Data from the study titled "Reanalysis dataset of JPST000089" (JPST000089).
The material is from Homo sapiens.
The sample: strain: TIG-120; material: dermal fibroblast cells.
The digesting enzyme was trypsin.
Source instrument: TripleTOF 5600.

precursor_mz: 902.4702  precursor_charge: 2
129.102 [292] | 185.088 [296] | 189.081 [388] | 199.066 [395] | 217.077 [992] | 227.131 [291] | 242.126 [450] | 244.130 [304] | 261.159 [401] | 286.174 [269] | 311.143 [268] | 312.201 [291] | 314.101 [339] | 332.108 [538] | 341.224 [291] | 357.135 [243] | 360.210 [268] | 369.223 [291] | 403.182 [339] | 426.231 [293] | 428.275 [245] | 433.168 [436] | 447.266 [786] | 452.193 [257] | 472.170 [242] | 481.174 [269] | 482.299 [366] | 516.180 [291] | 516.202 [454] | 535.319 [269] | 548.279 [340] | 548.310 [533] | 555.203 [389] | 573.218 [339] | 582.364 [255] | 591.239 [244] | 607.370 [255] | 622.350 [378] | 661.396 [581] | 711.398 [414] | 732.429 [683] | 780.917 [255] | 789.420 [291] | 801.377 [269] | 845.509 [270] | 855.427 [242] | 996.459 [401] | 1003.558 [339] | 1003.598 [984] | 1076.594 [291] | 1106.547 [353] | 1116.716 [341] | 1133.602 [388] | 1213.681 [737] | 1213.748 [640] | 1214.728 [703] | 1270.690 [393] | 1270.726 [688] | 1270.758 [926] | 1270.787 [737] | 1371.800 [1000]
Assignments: 261.159 = y2 | 447.266 = y4 | 548.310 = y5 | 661.396 = y6 | 732.429 = y7 | 845.509 = y8 | 1003.598 = y10 | 1213.748 = y12 | 607.370 = y12 2+ | 1270.726 = y13 | 1371.800 = y14 | 332.108 = b3 | 433.168 = b4 | 591.239 = b6 | 801.377 = b8 | 129.102 = y1-H2O | 244.130 = y2-NH3 | 314.101 = b3-H2O | 516.202 = b5-H2O | 573.218 = b6-H2O
Putative IDs:
1) SEDTTGPITGLALTSVNK (confident, 99%)
Formula: C76H130N20O30
Share of listed intensity explained: 39%
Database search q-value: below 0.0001
Observed mass: 1802.926 Da